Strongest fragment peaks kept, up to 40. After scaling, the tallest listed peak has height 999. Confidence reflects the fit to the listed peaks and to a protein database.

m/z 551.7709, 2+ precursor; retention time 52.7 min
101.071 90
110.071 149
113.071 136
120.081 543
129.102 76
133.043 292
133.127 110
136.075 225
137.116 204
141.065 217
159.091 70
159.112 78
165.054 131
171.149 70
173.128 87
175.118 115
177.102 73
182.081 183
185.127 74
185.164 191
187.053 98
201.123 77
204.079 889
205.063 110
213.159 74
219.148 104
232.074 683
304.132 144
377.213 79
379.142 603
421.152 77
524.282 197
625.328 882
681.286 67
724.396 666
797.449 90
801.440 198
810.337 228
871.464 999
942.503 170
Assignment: C(+57.02)AFVTFTTR [0.99]
Modified residues: carbamidomethylation on C1 | Elemental formula: C49H75N13O14S | Matched intensity: 66% | Bond coverage: 7 of 8 | Source protein: CUGBP Elav-like family member 1 (CELF1, Q92879) | Taxon: Homo sapiens | Order taken from the database: none
Annotated peaks:
101.071 90 ?
110.071 149 ?
113.071 136 ?
120.081 543 immonium F
129.102 76 ?
133.043 292 a1
133.127 110 ?
136.075 225 ?
137.116 204 ?
141.065 217 ?
159.091 70 ?
159.112 78 ?
165.054 131 ?
171.149 70 ?
173.128 87 internal VT-CO
175.118 115 y1
177.102 73 ?
182.081 183 ?
185.127 74 ?
185.164 191 ?
187.053 98 ?
201.123 77 internal VT
204.079 889 a2
205.063 110 ?
213.159 74 ?
219.148 104 ?
232.074 683 b2
304.132 144 ?
377.213 79 y3
379.142 603 b3
421.152 77 ?
524.282 197 y4
625.328 882 y5
681.286 67 ?
724.396 666 y6
797.449 90 ?
801.440 198 ?
810.337 228 ?
871.464 999 y7
942.503 170 y8

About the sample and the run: The sample under study is from Homo sapiens. Experimental condition: extract: whole proteome; method: triplex SILAC (light/medium/heavy), basic reversed-phase fractionation, Q Exactive; silac mix: light lenalidomide 1 uM, medium lenalidomide 10 uM, heavy DMSO; fraction: 12. Fragmentation: HCD.